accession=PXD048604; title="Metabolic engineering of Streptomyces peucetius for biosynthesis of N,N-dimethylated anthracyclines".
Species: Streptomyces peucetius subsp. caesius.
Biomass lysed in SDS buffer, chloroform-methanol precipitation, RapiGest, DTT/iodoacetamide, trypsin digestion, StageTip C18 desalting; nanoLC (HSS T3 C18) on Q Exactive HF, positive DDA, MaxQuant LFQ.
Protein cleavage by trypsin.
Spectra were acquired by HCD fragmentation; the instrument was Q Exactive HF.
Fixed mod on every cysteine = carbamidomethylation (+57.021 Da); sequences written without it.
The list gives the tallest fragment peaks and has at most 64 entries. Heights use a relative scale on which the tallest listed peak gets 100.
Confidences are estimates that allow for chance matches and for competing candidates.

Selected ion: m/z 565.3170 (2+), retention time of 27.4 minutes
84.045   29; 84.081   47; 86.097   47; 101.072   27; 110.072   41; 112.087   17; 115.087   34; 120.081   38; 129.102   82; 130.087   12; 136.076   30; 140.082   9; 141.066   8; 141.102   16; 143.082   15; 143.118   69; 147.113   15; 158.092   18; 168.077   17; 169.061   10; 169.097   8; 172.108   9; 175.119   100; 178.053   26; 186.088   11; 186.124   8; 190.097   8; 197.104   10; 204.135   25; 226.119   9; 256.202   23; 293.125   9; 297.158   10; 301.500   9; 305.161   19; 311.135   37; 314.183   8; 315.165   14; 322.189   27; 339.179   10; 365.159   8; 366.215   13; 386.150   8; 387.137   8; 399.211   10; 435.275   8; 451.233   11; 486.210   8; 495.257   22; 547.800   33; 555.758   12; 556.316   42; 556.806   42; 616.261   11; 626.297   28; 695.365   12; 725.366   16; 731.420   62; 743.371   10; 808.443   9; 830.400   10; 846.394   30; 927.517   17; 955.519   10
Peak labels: 84.05: imm. Q-NH3; 86.10: imm. L/I; 101.07: a1; 112.09: imm. R-NH3; 120.08: imm. F; 158.09: a2; 168.08: b2-H2O; 169.06: b2-NH3; 175.12: y1; 186.09: b2; 297.16: int(PAQ); 305.16: y2-NH3; 322.19: y2; 339.18: b7-H2O 2+; 366.22: y6 2+; 399.21: b4; 435.28: y3; 556.32: p-H2O 2+; 556.81: p-NH3 2+; 695.37: b7; 731.42: y6; 808.44: b8; 927.52: y8-NH3; 955.52: b9
What it could be:
* QGGRPAQLFR (confident)
Calculated monoisotopic mass: 1128.6152 Da; Backbone bonds with an ion: 5 of 9; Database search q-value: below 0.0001; Source protein: NUDIX hydrolase (OGH68_27780, A0ABY6IGS0); Location: 229-238; Order not shown by the fragments: Q1-G2, G3-R4, P5-Q7